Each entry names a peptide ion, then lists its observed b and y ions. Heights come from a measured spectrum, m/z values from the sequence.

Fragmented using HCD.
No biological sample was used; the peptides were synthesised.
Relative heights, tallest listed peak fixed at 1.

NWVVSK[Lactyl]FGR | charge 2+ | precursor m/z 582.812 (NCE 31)
175.119 [0.68] [y(1)]
232.140 [0.04] [y(2)]
301.130 [0.50] [b(2)]
379.209 [0.15] [y(3)]
393.711 [0.02] [b(6)(2+)]
400.198 [0.37] [b(3)]
467.245 [0.02] [b(7)(2+)]
495.756 [0.01] [b(8)(2+)]
499.266 [0.09] [b(4)]
579.325 [0.07] [y(4)]
586.298 [0.01] [b(5)]
666.357 [0.46] [y(5)]
765.425 [1.00] [y(6)]
864.494 [0.95] [y(7)]
1050.573 [0.01] [y(8)]

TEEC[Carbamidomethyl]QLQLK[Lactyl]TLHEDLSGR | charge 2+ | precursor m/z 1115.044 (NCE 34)
175.119 [1.00] [y(1)]
231.098 [0.32] [b(2)]
232.140 [0.21] [y(2)]
432.257 [0.65] [y(4)]
708.856 [0.25] [b(11)(2+)]
813.385 [0.57] [y(7)]
841.906 [0.57] [b(13)(2+)]
1027.517 [0.45] [y(9)]
1227.633 [0.47] [y(10)]
1340.717 [0.54] [y(11)]
1468.775 [0.41] [y(12)]

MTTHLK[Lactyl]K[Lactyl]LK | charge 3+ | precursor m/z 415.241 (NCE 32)
147.113 [0.31] [y(1)]
233.095 [0.07] [b(2)]
236.105 [0.05] [b(4)(2+)]
260.197 [0.09] [y(2)]
330.718 [0.01] [y(4)(2+)]
334.143 [0.01] [b(3)]
387.260 [0.06] [y(5)(2+)]
455.790 [1.00] [y(6)(2+)]
460.313 [0.16] [y(3)]
471.202 [0.04] [b(4)]
506.313 [0.63] [y(7)(2+)]
556.837 [0.95] [y(8)(2+)]
660.429 [0.37] [y(4)]
773.513 [0.42] [y(5)]
784.402 [0.01] [b(6)]
910.572 [0.18] [y(6)]
984.518 [0.01] [b(7)]
1011.620 [0.01] [y(7)]

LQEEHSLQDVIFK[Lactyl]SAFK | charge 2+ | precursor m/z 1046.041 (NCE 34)
147.113 [0.88] [y(1)]
242.150 [0.52] [b(2)]
294.181 [1.00] [y(2)]
365.218 [0.34] [y(3)]
371.193 [0.57] [b(3)]
452.250 [0.60] [y(4)]
540.751 [0.33] [b(9)(2+)]
637.294 [0.33] [b(5)]
652.366 [0.40] [y(5)]
724.326 [0.34] [b(6)]
1179.564 [0.54] [b(10)]
1454.789 [0.34] [y(12)]

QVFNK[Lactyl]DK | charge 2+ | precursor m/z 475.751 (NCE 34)
147.113 [0.30] [y(1)]
228.134 [0.08] [b(2)]
262.140 [0.26] [y(2)]
362.187 [0.08] [y(5)(2+)]
462.256 [0.49] [y(3)]
576.299 [0.68] [y(4)]
723.367 [1.00] [y(5)]
804.389 [0.12] [b(6)]
822.436 [0.11] [y(6)]

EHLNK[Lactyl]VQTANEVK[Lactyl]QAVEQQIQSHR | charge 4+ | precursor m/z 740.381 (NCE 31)
175.119 [1.00] [y(1)]
200.109 [0.11] [y(3)(2+)]
214.122 [0.06] [y(5)(3+)]
264.138 [0.10] [y(4)(2+)]
267.109 [0.33] [b(2)]
312.178 [0.36] [y(2)]
320.680 [0.05] [y(5)(2+)]
347.680 [0.08] [b(5)(2+)]
380.193 [0.14] [b(3)]
384.709 [0.02] [y(6)(2+)]
397.214 [0.14] [b(6)(2+)]
399.210 [0.48] [y(3)]
399.211 [0.48] [y(10)(3+)]
403.207 [0.20] [b(10)(3+)]
461.243 [0.08] [b(7)(2+)]
494.236 [0.34] [b(4)]
508.602 [0.04] [y(12)(3+)]
511.767 [0.12] [b(8)(2+)]
513.260 [0.24] [y(8)(2+)]
527.268 [0.52] [y(4)]
541.625 [0.08] [y(13)(3+)]
547.285 [0.10] [b(9)(2+)]
562.794 [0.06] [y(9)(2+)]
598.313 [0.43] [y(10)(2+)]
640.353 [0.49] [y(5)]
646.333 [0.09] [y(16)(3+)]
662.342 [0.12] [y(11)(2+)]
694.352 [0.84] [b(5)]
762.400 [0.71] [y(12)(2+)]
768.411 [0.18] [y(6)]
773.724 [0.01] [b(19)(3+)]
793.420 [0.68] [b(6)]
811.934 [0.61] [y(13)(2+)]
860.444 [0.08] [y(21)(3+)]
876.455 [0.07] [y(14)(2+)]
882.450 [0.11] [b(14)(2+)]
896.470 [0.21] [y(7)]
921.479 [0.31] [b(7)]
933.477 [0.70] [y(15)(2+)]
968.995 [0.30] [y(16)(2+)]
1019.519 [0.40] [y(17)(2+)]
1022.527 [0.15] [b(8)]
1025.512 [0.61] [y(8)]
1083.549 [0.05] [y(18)(2+)]
1093.564 [0.03] [b(9)]
1124.581 [0.32] [y(9)]
1195.618 [0.43] [y(10)]
1207.607 [0.01] [b(10)]
1392.699 [0.01] [b(23)(2+)]
1523.792 [0.16] [y(12)]
1622.861 [0.02] [y(13)]

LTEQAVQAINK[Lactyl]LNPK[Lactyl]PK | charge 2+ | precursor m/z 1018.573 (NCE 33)
147.113 [0.12] [y(1)]
215.139 [0.17] [b(2)]
244.166 [0.58] [y(2)]
541.334 [1.00] [y(4)]
543.277 [0.43] [b(5)]
642.346 [0.18] [b(6)]
655.377 [0.58] [y(5)]
841.441 [0.21] [b(8)]
1082.620 [0.51] [y(8)]
1195.704 [0.66] [y(9)]
1266.742 [0.54] [y(10)]
1394.800 [0.59] [y(11)]
1493.869 [0.39] [y(12)]
1564.906 [0.22] [y(13)]